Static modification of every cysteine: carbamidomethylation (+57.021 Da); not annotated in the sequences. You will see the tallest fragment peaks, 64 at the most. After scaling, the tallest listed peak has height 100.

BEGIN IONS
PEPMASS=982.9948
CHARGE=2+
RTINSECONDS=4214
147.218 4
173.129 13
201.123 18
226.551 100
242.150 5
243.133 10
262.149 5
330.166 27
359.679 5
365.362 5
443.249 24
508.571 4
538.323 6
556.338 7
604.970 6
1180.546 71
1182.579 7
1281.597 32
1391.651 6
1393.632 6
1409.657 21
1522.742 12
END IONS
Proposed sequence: TVELLQTPYSEEEIASR, high, 90%
Modifications: none
Molecular formula: C85H137N21O32
Precursor error: +0.6 ppm
Explained intensity: 65%
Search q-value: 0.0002
From protein: Beta-mannosidase A (FOMPIDRAFT_63334, S8F5T1)
Observed mass: 1963.975 Da
Fragment annotation:
* 1180.546 = y_10
* 1281.597 = y_11
* 330.166 = b_3
* 443.249 = b_4
* 1409.657 = y_12
* 201.123 = b_2
* 173.129 = a_2
* 1522.742 = y_13
* 243.133 = internal-EL
* 556.338 = b_5
* 1391.651 = y_12-H2O
* 538.323 = b_5-H2O
* 262.149 = y_2
* 242.150 = internal-LQ

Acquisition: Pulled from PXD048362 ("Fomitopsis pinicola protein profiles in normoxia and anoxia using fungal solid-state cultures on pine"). In terms of species, the sample is from Fomitopsis pinicola. Peptides were produced with trypsin as the protease. Run on Orbitrap Exploris 480.